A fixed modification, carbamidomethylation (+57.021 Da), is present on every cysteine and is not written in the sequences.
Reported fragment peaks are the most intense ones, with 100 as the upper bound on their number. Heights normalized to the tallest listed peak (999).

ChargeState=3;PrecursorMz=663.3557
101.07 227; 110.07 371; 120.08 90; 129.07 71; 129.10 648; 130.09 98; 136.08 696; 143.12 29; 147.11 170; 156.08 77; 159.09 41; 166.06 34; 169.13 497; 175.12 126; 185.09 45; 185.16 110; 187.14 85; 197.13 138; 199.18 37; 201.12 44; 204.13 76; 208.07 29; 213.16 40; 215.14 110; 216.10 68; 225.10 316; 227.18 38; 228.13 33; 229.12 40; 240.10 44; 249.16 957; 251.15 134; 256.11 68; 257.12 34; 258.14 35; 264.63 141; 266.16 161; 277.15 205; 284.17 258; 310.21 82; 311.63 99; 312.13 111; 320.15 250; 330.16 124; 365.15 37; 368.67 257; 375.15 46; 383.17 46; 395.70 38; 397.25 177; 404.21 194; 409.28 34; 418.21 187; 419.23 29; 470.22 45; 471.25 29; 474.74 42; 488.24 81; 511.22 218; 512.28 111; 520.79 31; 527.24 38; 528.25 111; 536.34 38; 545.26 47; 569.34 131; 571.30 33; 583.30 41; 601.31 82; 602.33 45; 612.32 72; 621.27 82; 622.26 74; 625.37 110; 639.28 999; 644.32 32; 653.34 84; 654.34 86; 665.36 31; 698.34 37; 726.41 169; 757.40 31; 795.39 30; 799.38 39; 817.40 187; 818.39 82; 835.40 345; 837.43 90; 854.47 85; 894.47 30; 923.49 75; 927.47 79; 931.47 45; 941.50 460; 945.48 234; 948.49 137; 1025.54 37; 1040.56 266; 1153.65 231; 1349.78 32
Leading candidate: SHSAQQPVLVSQTLDIHK (secure, 99%)
Chemical formula: C86H142N26O28; Precursor mass error: -1.7 ppm; Explained intensity: 65%; From protein: Zinc finger transcription factor Trps1 (TRPS1, Q9UHF7); Residues: 1013-1030; Taxon: Homo sapiens; Order not shown by the fragments: S1-H2
What each peak is: 101.07 Imm-Q, 110.07 Imm-H, 129.10 y(1)-H2O, 130.09 y(1)-NH3, 147.11 y(1), 169.13 PV-CO internal, 185.16 VL-CO internal, 187.14 TL-CO internal, 197.13 PV internal, 201.12 LD-CO internal, 213.16 VL internal, 215.14 TL internal, 216.10 SQ internal, 225.10 b(2), 229.12 LD internal, 251.15 IH internal, 256.11 b(5)++, 257.12 QQ internal, 266.16 y(2)-H2O, 284.17 y(2), 310.21 PVL internal, 311.63 b(6)-NH3++, 312.13 b(3), 320.15 b(6)++, 330.16 TLD internal, 365.15 b(4)-H2O, 368.67 b(7)++, 383.17 b(4), 397.25 y(3), 409.28 PVLV internal, 418.21 b(8)++, 419.23 y(7)-NH3++, 471.25 y(8)++, 474.74 b(9)++, 511.22 b(5), 512.28 y(4), 520.79 y(9)++, 621.27 b(6)-H2O, 622.26 b(6)-NH3, 625.37 y(5), 639.28 b(6), 726.41 y(6), 817.40 b(8)-H2O, 835.40 b(8), 854.47 y(7), 923.49 y(8)-H2O, 931.47 b(9)-NH3, 941.50 y(8), 948.49 b(9), 1040.56 y(9), 1153.65 y(10), 1349.78 y(12)

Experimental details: The sample material stems from Homo sapiens. Sample conditions: run type: fraction series; strain: MHCC97H; material: cells; health: hepatocellular carcinoma; method: Q Exactive, data-dependent LC-MS/MS. Tandem mass spectra were obtained by HCD.